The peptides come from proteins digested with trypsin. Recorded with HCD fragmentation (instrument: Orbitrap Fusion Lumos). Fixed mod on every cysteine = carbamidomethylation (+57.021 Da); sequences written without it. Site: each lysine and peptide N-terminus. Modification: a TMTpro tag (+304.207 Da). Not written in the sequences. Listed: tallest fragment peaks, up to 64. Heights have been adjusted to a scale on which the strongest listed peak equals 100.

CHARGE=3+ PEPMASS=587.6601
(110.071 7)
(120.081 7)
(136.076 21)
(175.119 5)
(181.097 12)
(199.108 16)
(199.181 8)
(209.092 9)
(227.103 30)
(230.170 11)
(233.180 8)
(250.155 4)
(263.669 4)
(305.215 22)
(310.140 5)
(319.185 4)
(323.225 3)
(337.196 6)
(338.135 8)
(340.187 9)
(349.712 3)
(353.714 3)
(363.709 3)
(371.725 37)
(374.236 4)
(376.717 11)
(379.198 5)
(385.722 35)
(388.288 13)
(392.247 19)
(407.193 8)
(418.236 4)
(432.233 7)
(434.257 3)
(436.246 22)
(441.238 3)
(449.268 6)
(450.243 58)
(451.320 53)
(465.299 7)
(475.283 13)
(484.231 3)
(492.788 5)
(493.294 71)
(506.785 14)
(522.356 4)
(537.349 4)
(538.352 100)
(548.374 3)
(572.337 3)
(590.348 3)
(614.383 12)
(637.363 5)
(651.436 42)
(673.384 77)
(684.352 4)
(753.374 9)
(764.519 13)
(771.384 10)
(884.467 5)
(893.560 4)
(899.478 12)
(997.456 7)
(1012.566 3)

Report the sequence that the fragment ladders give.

For the precursor at m/z 587.6601 in charge state 3+, the neutral mass is 1759.958 Da.

y ladder, read from the C-terminal end, beginning with water plus a proton (19.018):
y1 451.320: +432.302 = K(+304.21)
y2 538.352: +87.032 = S
y3 651.436: +113.084 = L/I
y4 764.519: +113.083 = L/I
y5 893.560: +129.041 = E
MH+ minus the last y ion: 867.41 = a gap (residues unknown)

The b ladder begins at 1.007 (a proton) and is read from the N-terminus:
b1 392.247: +391.240 = S with the terminal +304.21
b2 493.294: +101.047 = T
b3 590.348: +97.054 = P
b? 997.456: +407.108 = a gap (residues unknown)

b 590.348 plus y 893.560 differs from the neutral mass plus two protons by 278.07 = a gap that may be M + M(+15.99) (this step gives no order)

Sequence with mass gaps: STP[278.07 Da]ELLSK. Any L could be I.

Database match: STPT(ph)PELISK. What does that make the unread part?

T(ph)P accounts for the 278.07 gap (calc. 278.067).
The peptide's calculated mass is 1759.962 Da.

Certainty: firm
Annotated peaks: 451.32: y1 | 538.35: y2 | 651.44: y3 | 764.52: y4 | 893.56: y5 | 392.25: b1 | 493.29: b2 | 590.35: b3 | 997.46: b6 | 475.28: b2-H2O | 572.34: b3-H2O | 673.38: b4-H3PO4 | 899.48: b6-H3PO4 | 1012.57: b7-H3PO4 | 465.30: a2 | 181.10: internal TP-H2O | 199.11: internal TP | 209.09: internal PE-H2O | 227.10: internal PE | 340.19: internal PEL | 305.22: whole tag